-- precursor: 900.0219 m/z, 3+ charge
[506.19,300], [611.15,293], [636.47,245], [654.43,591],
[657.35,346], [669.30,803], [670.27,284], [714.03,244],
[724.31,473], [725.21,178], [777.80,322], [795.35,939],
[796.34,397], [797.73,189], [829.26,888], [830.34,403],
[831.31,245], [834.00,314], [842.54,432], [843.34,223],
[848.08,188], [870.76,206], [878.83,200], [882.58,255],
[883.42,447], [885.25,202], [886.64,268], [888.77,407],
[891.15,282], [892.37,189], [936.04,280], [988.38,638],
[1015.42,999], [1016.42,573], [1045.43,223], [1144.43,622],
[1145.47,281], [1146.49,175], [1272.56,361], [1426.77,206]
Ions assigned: 506.19 = y4, 611.15 = b6, 657.35 = b12^2+, 669.30 = y5, 670.27 = y5 isotope, 714.03 = b13^2+, 724.31 = b7, 725.21 = b7 isotope, 777.80 = b14^2+, 795.35 = b8, 796.34 = b8 isotope, 829.26 = y6, 830.34 = y6 isotope, 842.54 = b15^2+, 888.77 = y14^2+, 891.15 = b16-H2O^2+, 988.38 = y16^2+, 1015.42 = y8, 1016.42 = y8 isotope, 1144.43 = y9, 1145.47 = y9 isotope, 1272.56 = y10
Possible peptides: {"[Ammonia-loss]-C[Carbamidomethyl]GESGHLAKDC[Carbamidomethyl]DLQEDAC[Carbamidomethyl]YNC[Carbamidomethyl]GR": 0.99}
Modifications: ammonia loss on the N-terminus, carbamidomethylation on C1, carbamidomethylation on C11, carbamidomethylation on C18 and carbamidomethylation on C21 | Elemental formula: C105H160N34O42S4 | Calculated monoisotopic mass: 2697.0312 Da | Intensity explained: 69% | Bond coverage: 11 of 22 | Precursor neutral mass: 2697.044 Da | Stretches of unproven order: C1-H6, D10-D12, D16-A17, N20-R23

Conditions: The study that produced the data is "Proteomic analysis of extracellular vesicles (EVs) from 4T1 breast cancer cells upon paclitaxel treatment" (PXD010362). The sample was prepared from Mus musculus. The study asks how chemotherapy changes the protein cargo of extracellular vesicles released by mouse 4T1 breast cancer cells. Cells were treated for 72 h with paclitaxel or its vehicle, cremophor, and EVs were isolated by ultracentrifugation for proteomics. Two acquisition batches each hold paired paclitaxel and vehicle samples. Sample conditions: strain: 4T1; material: extracellular vesicles; treatment: vehicle (cremophor); time: 72 h; medium: EV-depleted medium with 5% FBS. The mass spectrometer was LTQ Orbitrap Elite. Fragments were measured at unit resolution, so match them within 0.5 m/z.